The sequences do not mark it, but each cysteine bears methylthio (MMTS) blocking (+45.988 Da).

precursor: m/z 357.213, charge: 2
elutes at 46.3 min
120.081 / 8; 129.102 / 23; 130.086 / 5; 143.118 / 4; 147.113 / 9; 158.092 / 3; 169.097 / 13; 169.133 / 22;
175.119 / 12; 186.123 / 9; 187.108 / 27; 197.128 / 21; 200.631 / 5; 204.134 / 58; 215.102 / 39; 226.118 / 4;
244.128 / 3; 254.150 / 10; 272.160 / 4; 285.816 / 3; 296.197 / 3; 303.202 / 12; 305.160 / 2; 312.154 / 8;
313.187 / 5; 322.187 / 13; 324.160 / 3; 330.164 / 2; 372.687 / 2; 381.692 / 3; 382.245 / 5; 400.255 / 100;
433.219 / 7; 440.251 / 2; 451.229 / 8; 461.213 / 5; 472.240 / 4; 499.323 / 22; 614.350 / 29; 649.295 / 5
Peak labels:
147.113 → y1 +K
204.134 → y2 +G
303.202 → y3 +V
400.255 → y4 +P
200.631 → y4(2+)
499.323 → y5 +V
614.350 → y6 +D
215.102 → b2 +VD
129.102 → y1-18
130.086 → y1-17
186.123 → y2-18
382.245 → y4-18
187.108 → a2
169.133 → int. VP-28
197.128 → int. VP
254.150 → int. PVG
296.197 → int. VPV
312.154 → int. DVP
Ranked matches:
1) VDVPVGK (high, 99%)
PTMs: none | Molecular formula: C32H56N8O10 | Calculated monoisotopic mass: 712.4119 Da | Matched intensity: 78% | Bond coverage: 6 of 6 | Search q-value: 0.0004 | Taxon: Marchantia polymorpha | Termini: one end was not made by the enzyme

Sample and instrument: In terms of species, the sample is from Marchantia polymorpha. The digesting enzyme was trypsin. Peptides were fragmented with HCD and the spectra were recorded on Orbitrap Exploris 480.